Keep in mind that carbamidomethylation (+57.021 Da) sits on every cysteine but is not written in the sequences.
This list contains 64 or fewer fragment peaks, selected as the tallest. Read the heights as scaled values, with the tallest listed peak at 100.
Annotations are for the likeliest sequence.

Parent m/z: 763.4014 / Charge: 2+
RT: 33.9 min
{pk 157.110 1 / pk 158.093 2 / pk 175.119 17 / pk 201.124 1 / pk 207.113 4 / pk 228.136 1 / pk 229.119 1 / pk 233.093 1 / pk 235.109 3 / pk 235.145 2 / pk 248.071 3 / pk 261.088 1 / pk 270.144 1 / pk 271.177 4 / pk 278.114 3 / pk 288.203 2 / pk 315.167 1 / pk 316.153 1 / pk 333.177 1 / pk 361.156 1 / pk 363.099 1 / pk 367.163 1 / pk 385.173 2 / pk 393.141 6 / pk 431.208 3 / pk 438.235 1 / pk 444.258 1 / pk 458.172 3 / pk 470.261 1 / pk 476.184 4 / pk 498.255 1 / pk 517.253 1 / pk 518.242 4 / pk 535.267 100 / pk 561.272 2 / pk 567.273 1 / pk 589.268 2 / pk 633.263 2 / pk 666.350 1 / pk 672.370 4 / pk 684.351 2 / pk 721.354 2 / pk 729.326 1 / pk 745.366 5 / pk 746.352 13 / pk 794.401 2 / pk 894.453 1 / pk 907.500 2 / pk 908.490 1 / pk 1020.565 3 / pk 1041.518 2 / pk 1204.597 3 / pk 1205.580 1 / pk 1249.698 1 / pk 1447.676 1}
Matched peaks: 438.235 -> y3+ +YQK; 567.273 -> y4+ +E; 794.401 -> y6+ +NL; 907.500 -> y7+ +I; 1020.565 -> y8+ +L; 278.114 -> b2+ +YN; 393.141 -> b3+ +D; 261.088 -> b2-NH3+
Top candidate: YNDILINLEYQK (90%)
Modified residues: none; Molecular formula: C70H108N16O22; Theoretical neutral mass: 1524.7824 Da; Mass error: +3.8 ppm; Bonds covered: 7 of 11; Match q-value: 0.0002

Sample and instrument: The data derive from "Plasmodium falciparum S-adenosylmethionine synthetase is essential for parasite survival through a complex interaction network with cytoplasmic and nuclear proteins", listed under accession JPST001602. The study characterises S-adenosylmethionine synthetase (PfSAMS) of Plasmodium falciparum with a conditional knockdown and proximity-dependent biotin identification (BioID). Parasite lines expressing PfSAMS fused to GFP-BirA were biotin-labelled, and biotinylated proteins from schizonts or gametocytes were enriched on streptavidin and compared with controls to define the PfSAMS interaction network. Recorded for this sample: organism: Plasmodium falciparum; strain: NF54; extract: streptavidin pull-down of biotinylated proteins; method: nanoLC-MS/MS Orbitrap Exploris 480 DDA positive mode. Enzyme: trypsin. Frag. method: HCD.